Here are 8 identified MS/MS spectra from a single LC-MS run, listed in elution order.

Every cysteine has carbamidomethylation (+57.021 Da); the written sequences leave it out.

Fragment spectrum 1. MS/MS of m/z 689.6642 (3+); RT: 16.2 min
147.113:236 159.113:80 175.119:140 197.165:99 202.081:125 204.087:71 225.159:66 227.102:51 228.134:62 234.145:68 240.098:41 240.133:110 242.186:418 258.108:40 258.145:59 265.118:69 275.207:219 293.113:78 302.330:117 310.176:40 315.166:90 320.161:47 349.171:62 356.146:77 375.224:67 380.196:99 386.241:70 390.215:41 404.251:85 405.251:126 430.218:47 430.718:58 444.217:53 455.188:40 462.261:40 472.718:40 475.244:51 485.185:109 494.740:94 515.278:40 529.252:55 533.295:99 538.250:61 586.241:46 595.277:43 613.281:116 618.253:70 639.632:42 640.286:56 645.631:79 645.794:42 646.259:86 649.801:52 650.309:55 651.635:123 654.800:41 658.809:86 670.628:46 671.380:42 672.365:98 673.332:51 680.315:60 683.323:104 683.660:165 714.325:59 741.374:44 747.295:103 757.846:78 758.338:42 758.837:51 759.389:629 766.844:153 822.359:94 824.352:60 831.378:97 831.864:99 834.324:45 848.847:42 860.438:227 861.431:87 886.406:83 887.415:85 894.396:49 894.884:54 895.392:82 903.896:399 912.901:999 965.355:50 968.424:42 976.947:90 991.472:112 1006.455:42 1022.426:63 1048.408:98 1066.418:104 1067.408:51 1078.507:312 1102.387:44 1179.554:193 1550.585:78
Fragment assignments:
mz,ion
147.113,y1
225.159,b2-NH3
227.102,PE internal
242.186,b2
258.145,y4-H2O²⁺
265.118,YE-CO internal
275.207,y2
293.113,YE internal
356.146,PEE internal
380.196,y6²⁺
386.241,y3-H2O
404.251,y3
405.251,b3
430.718,y7²⁺
444.217,b7²⁺
455.188,SEHT internal
485.185,PEEE internal
494.740,b8²⁺
515.278,y4-H2O
529.252,b9-H2O²⁺
533.295,y4
538.250,b9²⁺
613.281,PEEEK internal
645.794,b11-NH3²⁺
649.801,y11-H2O²⁺
650.309,y11-NH3²⁺
651.635,y16³⁺
658.809,y11²⁺
683.323,prec-H2O³⁺
683.660,prec-NH3³⁺
714.325,y12-H2O²⁺
741.374,y6-H2O
757.846,y13-H2O²⁺
758.338,b13-H2O²⁺
758.837,b13-NH3²⁺
759.389,y6
766.844,y13²⁺
822.359,y14-H2O²⁺
831.378,y14²⁺
831.864,b14²⁺
860.438,y7
887.415,b7
903.896,y15-H2O²⁺
912.901,y15²⁺
968.424,y16-NH3²⁺
976.947,y16²⁺
991.472,y8
1078.507,y9
1179.554,y10
Best match: LKYESEHTSMTPEEEKK at M+1
Match probability: 99%

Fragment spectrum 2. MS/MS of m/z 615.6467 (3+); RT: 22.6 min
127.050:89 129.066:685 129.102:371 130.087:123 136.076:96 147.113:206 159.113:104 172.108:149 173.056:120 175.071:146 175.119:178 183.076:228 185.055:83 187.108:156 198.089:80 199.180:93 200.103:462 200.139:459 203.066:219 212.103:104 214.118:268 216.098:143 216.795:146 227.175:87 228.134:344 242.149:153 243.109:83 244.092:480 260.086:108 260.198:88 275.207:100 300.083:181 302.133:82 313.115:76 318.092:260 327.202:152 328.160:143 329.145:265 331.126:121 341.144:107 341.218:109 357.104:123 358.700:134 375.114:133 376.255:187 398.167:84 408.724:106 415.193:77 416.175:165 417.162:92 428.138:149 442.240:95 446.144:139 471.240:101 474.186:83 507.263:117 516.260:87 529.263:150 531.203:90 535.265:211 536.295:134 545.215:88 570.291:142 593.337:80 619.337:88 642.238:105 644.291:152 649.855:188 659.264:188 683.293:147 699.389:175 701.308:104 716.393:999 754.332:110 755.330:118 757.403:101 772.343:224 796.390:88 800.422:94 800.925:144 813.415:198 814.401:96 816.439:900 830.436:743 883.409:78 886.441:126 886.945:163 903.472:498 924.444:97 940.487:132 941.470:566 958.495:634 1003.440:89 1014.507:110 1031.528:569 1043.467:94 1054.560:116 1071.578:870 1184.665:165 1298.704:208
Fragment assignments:
mz,ion
129.066,b2
129.102,y1-H2O
130.087,y1-NH3
147.113,y1
173.056,GD internal
175.071,DS-CO internal
185.055,DS-H2O internal
199.180,II-CO internal
200.139,NI-CO internal
203.066,DS internal
212.103,NP internal
214.118,VN internal
216.098,a3
227.175,II internal
228.134,NI internal
242.149,IQ internal
243.109,QN internal
244.092,b3
260.086,GDS internal
275.207,y2
300.083,DSD-H2O internal
302.133,SDV internal
313.115,b4-H2O
318.092,DSD internal
327.202,VNI internal
329.145,DVN internal
331.126,b4
341.144,PNE internal
341.218,NII internal
358.700,y6²⁺
375.114,GDSD internal
376.255,y3
416.175,SDVN internal
417.162,DSDV internal
428.138,b5-H2O
471.240,y8-NH3²⁺
536.295,y9²⁺
545.215,b6
570.291,PNETK internal
619.337,y5
642.238,b7-NH3
649.855,y11²⁺
659.264,b7
699.389,y12²⁺
716.393,y6
754.332,b8-H2O
755.330,b8-H2O 13C
772.343,b8
800.422,y14²⁺
800.925,y14²⁺ 13C
813.415,y7-NH3
830.436,y7
886.441,y16²⁺
886.945,y16²⁺ 13C
940.487,y8-H2O
941.470,y8-NH3
958.495,y8
1054.560,y9-NH3
1071.578,y9
1184.665,y10
1298.704,y11
Best match: AGDSDVNIIQNPNETKK at M+2
Match probability: 99%

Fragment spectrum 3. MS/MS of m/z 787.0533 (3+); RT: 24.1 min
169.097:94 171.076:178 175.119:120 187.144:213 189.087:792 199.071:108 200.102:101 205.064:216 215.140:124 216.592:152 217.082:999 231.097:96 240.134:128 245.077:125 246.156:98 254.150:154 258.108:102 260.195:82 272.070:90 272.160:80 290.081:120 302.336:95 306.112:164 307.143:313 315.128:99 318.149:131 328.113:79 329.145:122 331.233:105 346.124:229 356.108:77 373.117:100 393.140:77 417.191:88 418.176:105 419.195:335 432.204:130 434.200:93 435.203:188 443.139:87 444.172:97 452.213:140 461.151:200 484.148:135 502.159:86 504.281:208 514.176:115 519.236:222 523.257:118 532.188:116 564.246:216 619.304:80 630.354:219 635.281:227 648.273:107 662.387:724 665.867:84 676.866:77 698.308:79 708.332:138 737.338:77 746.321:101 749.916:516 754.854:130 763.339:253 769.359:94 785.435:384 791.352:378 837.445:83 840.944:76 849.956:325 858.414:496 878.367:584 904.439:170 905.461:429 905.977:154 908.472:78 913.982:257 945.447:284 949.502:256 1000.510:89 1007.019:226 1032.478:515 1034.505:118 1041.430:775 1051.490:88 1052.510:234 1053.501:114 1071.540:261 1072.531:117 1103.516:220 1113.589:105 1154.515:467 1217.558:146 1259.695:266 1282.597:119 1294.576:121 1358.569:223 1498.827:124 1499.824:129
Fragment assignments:
mz,ion
189.087,a2
199.071,b2-H2O
217.082,b2
240.134,APA internal
260.195,y2
315.128,DAQ internal
328.113,b3-H2O
329.145,AQE internal
331.233,y3
346.124,b3
443.139,b4-H2O
444.172,EDAQ internal
461.151,b4
514.176,b5-H2O
532.188,b5
630.354,y11²⁺
662.387,y6
665.867,y12²⁺
749.916,y14²⁺
785.435,y15²⁺
840.944,y16-H2O²⁺
849.956,y16²⁺
913.982,y17²⁺
949.502,y18²⁺
1007.019,y19²⁺
1071.540,y20²⁺
1259.695,y11
1498.827,y14
1499.824,y14 13C
Best match: SEEDAQEAPAAPKKEDPYAALK at M+1
Match probability: 99%

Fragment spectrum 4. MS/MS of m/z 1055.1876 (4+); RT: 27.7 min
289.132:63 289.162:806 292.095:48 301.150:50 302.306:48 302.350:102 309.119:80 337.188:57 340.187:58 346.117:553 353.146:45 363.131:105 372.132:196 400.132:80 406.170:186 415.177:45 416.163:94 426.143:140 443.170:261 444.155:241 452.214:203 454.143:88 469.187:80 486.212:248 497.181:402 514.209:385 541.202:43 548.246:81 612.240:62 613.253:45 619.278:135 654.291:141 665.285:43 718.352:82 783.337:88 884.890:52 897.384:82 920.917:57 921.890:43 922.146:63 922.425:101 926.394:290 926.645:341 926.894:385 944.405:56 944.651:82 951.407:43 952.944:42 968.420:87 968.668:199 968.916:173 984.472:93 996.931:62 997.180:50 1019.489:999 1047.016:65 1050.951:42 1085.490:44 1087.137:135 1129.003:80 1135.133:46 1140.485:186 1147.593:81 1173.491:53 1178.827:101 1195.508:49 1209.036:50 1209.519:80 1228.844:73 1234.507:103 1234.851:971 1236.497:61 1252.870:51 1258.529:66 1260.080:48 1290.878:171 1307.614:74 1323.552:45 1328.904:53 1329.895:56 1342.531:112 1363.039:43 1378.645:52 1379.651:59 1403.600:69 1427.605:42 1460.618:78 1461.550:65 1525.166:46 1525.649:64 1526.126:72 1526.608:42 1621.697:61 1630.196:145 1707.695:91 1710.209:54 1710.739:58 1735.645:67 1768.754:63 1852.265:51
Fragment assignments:
mz,ion
289.132,CK internal
289.162,y2
337.188,PAPA internal
340.187,PIE internal
346.117,b3
372.132,CNP internal
415.177,a4
426.143,b4-NH3
443.170,b4
444.155,PADC internal
452.214,PAPAD internal
486.212,a5
497.181,b5-NH3
514.209,b5
548.246,y5
619.278,y6
654.291,PADCPI internal
718.352,y7
884.890,y16²⁺
922.425,y9
984.472,y18²⁺
1019.489,y10
1085.490,y20²⁺
1087.137,y29³⁺
1129.003,y21²⁺
1140.485,y30³⁺
1147.593,y11
1178.827,y31³⁺
1209.036,y22²⁺
1234.851,y33³⁺
1258.529,y34³⁺
1290.878,y35³⁺
1307.614,y12
1323.552,y24²⁺
1328.904,y36³⁺
1378.645,y13
1379.651,y13 13C
1403.600,y25²⁺
1460.618,y26²⁺
1621.697,y29-NH3²⁺
1630.196,y29²⁺
1710.209,y30²⁺
1768.754,y16
Best match: ACNPAPADCPIENCQTCSSDKATCEACKPGFVASGDNR at M+2
Match probability: 90%

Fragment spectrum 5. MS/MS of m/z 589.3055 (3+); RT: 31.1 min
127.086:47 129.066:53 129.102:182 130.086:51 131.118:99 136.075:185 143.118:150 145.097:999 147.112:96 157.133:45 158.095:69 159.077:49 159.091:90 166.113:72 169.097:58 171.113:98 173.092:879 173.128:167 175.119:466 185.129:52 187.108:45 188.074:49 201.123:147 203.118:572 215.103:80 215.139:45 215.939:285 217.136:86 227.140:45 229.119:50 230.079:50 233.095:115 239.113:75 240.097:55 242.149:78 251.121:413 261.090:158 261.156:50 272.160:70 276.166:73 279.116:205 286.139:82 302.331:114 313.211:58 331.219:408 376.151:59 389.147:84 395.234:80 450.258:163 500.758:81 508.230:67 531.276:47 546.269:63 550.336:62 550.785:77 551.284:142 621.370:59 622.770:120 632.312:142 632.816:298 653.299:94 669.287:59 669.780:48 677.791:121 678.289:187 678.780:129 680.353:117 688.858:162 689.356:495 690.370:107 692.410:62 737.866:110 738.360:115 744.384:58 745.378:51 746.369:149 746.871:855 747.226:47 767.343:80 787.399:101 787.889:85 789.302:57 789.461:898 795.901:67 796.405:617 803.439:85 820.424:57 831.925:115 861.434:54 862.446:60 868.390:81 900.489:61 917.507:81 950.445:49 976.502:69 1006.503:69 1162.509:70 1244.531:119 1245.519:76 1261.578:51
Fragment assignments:
mz,ion
136.075,immonium Y
145.097,a2
158.095,y1-NH3
166.113,y2²⁺
173.092,b2
175.119,y1
272.160,b3
286.139,AVD internal
313.211,y2-H2O
331.219,y2
550.785,y9²⁺
551.284,y9²⁺ 13C
632.312,y10²⁺
632.816,y10²⁺ 13C
688.858,y11²⁺
689.356,y11²⁺ 13C
744.384,y6-NH3
746.369,y12²⁺
746.871,y12²⁺ 13C
787.399,y13-NH3²⁺
795.901,y13²⁺
796.405,y13²⁺ 13C
862.446,y7
Best match: TAVDLYTHTFAPDRR at M+3
Match probability: 99%

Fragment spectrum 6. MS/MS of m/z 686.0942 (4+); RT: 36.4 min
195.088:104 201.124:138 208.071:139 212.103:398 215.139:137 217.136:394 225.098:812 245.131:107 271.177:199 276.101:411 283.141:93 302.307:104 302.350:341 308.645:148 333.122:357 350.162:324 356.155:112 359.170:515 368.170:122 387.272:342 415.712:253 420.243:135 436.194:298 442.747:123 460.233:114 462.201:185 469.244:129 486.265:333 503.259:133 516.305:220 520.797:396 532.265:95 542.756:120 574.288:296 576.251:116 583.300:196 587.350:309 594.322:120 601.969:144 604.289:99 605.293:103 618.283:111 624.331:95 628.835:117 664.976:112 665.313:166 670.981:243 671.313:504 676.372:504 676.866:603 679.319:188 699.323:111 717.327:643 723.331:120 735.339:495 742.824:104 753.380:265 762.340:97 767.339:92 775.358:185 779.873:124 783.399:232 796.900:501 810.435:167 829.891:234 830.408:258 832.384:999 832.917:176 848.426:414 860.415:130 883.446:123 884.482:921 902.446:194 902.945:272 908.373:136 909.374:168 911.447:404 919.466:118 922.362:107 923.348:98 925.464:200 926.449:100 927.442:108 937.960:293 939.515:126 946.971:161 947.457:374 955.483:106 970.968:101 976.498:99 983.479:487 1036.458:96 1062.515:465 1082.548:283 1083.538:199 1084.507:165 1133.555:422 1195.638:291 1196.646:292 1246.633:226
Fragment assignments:
mz,ion
225.098,b2
308.645,b6-H2O²⁺
359.170,b7-H2O²⁺
368.170,b7²⁺
415.712,b8-H2O²⁺
420.243,y4
436.194,b4
460.233,b9²⁺
583.300,y5
624.331,PNPTTL internal
717.327,b7-H2O
735.339,b7
753.380,y14²⁺
796.900,y15²⁺
810.435,y7
830.408,b8-H2O
832.384,b25³⁺
848.426,b8
902.446,b9-NH3
902.945,y18-NH3²⁺
911.447,y18²⁺
919.466,b9
925.464,y8
937.960,y19-H2O²⁺
946.971,y19²⁺
976.498,b10
1062.515,y9
1133.555,y10
1246.633,y11
Best match: SHPNPTTLAGTASSTALAHDNLYSSVK at M+1
Match probability: 99%

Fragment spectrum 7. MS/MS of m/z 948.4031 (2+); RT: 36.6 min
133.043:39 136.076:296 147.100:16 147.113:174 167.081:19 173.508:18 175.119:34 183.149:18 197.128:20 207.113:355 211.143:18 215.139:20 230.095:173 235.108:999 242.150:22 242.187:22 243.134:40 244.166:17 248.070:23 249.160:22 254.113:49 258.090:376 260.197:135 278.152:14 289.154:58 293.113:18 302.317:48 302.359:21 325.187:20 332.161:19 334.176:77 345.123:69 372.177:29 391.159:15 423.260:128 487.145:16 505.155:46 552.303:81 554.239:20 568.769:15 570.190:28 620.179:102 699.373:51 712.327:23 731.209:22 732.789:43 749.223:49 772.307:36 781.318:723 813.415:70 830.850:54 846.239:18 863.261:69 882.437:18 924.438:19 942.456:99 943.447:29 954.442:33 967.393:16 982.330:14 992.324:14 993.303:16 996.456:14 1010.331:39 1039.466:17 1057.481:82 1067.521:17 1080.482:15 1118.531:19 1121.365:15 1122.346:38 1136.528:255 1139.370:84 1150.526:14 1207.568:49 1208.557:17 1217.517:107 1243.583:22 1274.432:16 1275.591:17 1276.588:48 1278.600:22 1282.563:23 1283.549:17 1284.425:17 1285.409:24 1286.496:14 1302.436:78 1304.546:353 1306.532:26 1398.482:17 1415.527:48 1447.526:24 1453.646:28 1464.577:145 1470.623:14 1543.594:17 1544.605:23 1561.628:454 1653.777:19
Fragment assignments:
mz,ion
133.043,immonium C(cam)
136.076,immonium Y
147.113,y1
197.128,VP internal
207.113,a2
230.095,PC-CO internal
235.108,b2
242.187,y2-H2O
248.070,CS internal
258.090,PC internal
260.197,y2
293.113,EY internal
334.176,b3
345.123,PCS internal
391.159,ENF internal
423.260,y3
505.155,PCSC internal
552.303,y4
620.179,PCSCD internal
699.373,y5
732.789,y11²⁺
749.223,PCSCDE internal
772.307,y12-H2O²⁺
781.318,y12²⁺
813.415,y6
830.850,y13²⁺
924.438,y7-H2O
942.456,y7
1039.466,y8-H2O
1057.481,y8
1217.517,y9
1304.546,y10
1464.577,y11
1544.605,y12-NH3
1561.628,y12
Best match: YAVPCSCDENFEYIK at M+1
Match probability: 99%

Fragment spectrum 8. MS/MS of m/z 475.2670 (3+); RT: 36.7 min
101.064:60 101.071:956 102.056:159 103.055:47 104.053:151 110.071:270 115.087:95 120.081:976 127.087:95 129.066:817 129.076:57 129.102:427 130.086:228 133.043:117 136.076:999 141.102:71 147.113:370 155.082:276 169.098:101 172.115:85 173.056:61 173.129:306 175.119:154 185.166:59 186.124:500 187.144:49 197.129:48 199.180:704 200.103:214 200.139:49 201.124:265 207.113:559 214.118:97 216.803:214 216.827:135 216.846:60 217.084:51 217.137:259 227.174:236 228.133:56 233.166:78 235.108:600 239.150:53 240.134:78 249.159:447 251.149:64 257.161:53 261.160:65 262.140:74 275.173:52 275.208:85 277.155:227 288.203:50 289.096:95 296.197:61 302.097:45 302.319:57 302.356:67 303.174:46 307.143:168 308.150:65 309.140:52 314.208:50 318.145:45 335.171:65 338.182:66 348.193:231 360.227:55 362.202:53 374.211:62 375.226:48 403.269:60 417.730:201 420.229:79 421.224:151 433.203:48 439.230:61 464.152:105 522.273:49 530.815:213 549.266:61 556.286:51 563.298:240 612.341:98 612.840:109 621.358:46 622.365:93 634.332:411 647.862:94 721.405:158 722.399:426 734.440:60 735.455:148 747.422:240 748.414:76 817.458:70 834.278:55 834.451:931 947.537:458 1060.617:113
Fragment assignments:
mz,ion
101.071,a2
129.066,b2
129.102,y1-H2O
130.086,y1-NH3
133.043,immonium C(cam)
136.076,immonium Y
147.113,y1
200.103,b3
275.208,y2
296.197,LLS-H2O internal
314.208,LLS internal
348.193,AYL internal
374.211,y6²⁺
403.269,y3
417.730,y7²⁺
530.815,y9²⁺
563.298,y4
612.341,y10²⁺
612.840,y10²⁺ 13C
634.332,y5
647.862,y11²⁺
747.422,y6
834.451,y7
947.537,y8
1060.617,y9
Best match: GAAYLLSLACQKK at M+1
Match probability: 99%

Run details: Biological source: Giardia duodenalis assemblage B. The study tests how stable transfection with a plasmid expressing a foreign gene (E. coli glucuronidase A, GusA, with a puromycin resistance marker) changes the whole proteome of Giardia lamblia WBC6 trophozoites. Untransfected and GusA-transfected trophozoites were compared by label-free shotgun proteomics with three biological replicates each and three repeat injections. Trophozoite pellets lysed in 8 M urea, reduced, alkylated, acetone precipitated, trypsin digested; 500 ng injected in triplicate on EASY-nLC 1000 C18 60 min gradient, Q Exactive HF, top-15 data-dependent acquisition. The digest was prepared with trypsin. Spectra were acquired by HCD fragmentation; the instrument was Q Exactive HF.